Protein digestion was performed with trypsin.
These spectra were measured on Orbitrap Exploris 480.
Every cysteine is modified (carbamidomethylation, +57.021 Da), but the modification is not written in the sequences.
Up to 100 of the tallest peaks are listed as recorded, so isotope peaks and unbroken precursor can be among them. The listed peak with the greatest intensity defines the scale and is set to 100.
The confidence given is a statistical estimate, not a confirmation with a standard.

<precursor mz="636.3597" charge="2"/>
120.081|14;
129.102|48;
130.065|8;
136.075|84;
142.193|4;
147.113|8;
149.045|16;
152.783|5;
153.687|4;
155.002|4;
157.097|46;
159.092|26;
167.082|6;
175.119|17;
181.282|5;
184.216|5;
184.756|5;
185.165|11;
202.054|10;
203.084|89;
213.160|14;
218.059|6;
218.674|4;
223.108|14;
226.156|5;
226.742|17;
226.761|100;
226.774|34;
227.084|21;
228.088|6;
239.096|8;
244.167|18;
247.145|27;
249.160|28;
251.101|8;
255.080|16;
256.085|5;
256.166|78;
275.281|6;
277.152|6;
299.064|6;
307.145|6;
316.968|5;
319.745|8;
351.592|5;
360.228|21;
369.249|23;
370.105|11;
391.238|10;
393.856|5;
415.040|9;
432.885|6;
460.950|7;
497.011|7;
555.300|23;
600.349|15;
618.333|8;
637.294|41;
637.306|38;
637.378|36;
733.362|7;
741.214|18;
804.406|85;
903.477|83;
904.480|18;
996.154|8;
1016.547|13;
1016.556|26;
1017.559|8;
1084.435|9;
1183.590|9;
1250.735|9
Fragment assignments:
129.102,a1+
157.097,b1+
175.119,y1+
256.166,b2+
369.249,b3+
618.333,y5+
733.362,y6+
804.406,y7+
903.477,y8+
904.480,y8+ iso1
1016.556,y9+
1017.559,y9+ iso1
Peptide: [Carbamyl]-LVIVADNVMVR 85%
Molecular formula: C55H98N16O16S; Error: -1.5 ppm; Share of listed intensity explained: 32%; Bonds covered: 7 of 10; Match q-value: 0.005; Order not shown by the fragments: N7-V10